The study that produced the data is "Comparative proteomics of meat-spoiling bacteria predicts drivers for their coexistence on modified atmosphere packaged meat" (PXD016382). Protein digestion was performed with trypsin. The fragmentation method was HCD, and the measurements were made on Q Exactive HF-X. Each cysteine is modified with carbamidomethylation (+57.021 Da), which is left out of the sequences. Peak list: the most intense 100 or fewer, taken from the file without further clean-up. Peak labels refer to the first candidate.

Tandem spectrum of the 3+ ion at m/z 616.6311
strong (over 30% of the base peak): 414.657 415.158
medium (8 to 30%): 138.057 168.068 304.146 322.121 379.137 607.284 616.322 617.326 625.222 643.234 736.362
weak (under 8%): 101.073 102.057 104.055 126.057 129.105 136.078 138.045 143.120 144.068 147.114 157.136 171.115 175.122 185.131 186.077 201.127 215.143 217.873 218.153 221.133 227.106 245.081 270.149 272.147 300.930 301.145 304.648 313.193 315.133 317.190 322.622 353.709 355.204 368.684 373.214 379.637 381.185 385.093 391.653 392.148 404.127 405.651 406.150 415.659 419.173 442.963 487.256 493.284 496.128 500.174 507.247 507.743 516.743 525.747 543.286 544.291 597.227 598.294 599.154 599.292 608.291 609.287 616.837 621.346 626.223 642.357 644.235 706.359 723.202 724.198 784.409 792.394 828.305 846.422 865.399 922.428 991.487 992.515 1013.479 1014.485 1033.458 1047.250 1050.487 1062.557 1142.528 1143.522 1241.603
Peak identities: y(1) +K at 147.114; y(3) +SM(ox) at 381.185; y(5) +PE at 607.284; y(5) 2+ at 304.146; y(6) +V at 706.359; b(4) at 493.284; b(5) +Q at 621.346; b(6) +Y at 784.409; b(8) +ND at 1013.479; b(8) 2+ at 507.247; b(9) +E at 1142.528; b(10) +V at 1241.603; y(1)-H2O at 129.105; y(5)-CH4SO at 543.286; y(5)-CH4SO 2+ at 272.147; y(6)-CH4SO at 642.357; imm. Q at 101.073; imm. E at 102.057; imm. M at 104.055; imm. Y at 136.078; y(5) 2+ isotope at 304.648; y(5)-CH4SO isotope at 544.291; y(5) isotope at 608.291; b(8) isotope at 1014.485; b(9) isotope at 1143.522
Match: IIHEQYNDEVPESM(ox)K
Certainty: 90%
Other candidates: nothing close
Chemical formula: C79H122N20O29S
Calculated monoisotopic mass: 1846.8407 Da
Share of listed intensity explained: 17%
Bonds covered: 8 of 14
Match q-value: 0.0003
Source protein: Endonuclease III (nth, A0A2X0QIR4)
Protein positions: 96-110
Species: Brochothrix thermosphacta
Precursor neutral mass: 1846.871 Da